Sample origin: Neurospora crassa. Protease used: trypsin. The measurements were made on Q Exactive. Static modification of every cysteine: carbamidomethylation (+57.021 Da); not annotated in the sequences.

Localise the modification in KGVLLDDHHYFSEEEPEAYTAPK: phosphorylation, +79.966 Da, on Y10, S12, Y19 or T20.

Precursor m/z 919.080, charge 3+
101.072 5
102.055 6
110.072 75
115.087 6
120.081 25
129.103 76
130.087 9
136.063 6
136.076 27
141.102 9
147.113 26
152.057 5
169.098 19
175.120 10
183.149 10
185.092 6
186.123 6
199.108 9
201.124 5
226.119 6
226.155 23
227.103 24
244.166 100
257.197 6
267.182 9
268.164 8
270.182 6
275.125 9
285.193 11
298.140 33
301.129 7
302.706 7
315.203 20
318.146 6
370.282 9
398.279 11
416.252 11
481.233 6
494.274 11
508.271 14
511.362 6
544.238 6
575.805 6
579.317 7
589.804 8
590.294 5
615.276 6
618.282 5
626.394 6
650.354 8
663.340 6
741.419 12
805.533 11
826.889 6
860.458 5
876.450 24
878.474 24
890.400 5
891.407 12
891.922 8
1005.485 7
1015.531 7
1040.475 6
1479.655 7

The modification is on S12: KGVLLDDHHYFS[+79.9663]EEEPEAYTAPK. On the basis of b(10)^2+ at 589.804 and b(11)^2+ at 663.340, the site that fits is S12, not Y10. When tested against y(5) at 579.317, y(6) at 650.354 and y(8) at 876.450, the placement at S12 holds and the placement at Y19 does not. A fit to y(4) at 416.252, y(6) at 650.354 and y(8) at 876.450 is obtained with S12 and not with T20.

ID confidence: 99%
What each peak is:
y(2): 244.166
y(1)-H2O: 129.103
imm H: 110.072
internal-PEA: 298.140
imm Y: 136.076
y(1): 147.113
imm F: 120.081
internal-EP: 227.103
b(8): 878.474
y(8): 876.450
y(2)-H2O: 226.155
y(3): 315.203
b(2)-NH3: 169.098
b(9)^2+: 508.271
b(7): 741.419
b(15)-H3PO4^2+: 891.407
y(4): 416.252
b(3): 285.193
b(4): 398.279
y(1)-NH3: 130.087
internal-EP-CO: 199.108
a(4): 370.282
b(3)-H2O: 267.182
internal-HH: 275.125
b(10)^2+: 589.804
b(3)-NH3: 268.164
y(6): 650.354
y(5): 579.317
b(9): 1015.531
internal-HY: 301.129
y(9): 1005.485
y(13)-H3PO4: 1479.655
imm E: 102.055
b(2): 186.123
b(5): 511.362
internal-GVL: 270.182
b(14)-H3PO4^2+: 826.889
a(3): 257.197
b(6): 626.394
b(11)^2+: 663.340
y(15)-H3PO4^2+: 890.400
b(8)-H2O: 860.458